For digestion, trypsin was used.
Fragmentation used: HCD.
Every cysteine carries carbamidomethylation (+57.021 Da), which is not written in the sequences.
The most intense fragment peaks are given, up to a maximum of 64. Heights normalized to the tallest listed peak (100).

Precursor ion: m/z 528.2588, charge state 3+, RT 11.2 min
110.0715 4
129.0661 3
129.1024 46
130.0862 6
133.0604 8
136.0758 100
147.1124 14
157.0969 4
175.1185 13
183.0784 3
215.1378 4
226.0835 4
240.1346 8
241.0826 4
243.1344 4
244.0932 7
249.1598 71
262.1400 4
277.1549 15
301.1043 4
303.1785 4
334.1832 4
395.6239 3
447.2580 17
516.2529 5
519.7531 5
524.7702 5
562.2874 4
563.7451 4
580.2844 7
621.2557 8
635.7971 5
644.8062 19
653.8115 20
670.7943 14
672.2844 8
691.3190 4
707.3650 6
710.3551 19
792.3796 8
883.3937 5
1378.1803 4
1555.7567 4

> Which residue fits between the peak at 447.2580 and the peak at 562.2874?
For a gap of 115.0294, the match is asparagine (N) with deamidation, with residue mass 115.0269.

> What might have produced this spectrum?
YLEEQKTEN(+0.98)GKDK
Posterior probability: 99%

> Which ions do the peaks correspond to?
y1-18 129.10
y1-17 130.09
immonium Y 136.08
y1 147.11
internal-LE-28 215.14
internal-LE 243.13
a2 249.16
y2 262.14
b2 277.15
y4 447.26
y9-17^2 516.25
y9^2 524.77
y5 562.29
y10-18^2 580.28
y11-18^2 644.81
y11^2 653.81
y6 691.32
y12^2 710.36
y7 792.38

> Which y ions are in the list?
y1, y2, y4, y5, y6, y7, y9, y11 and y12.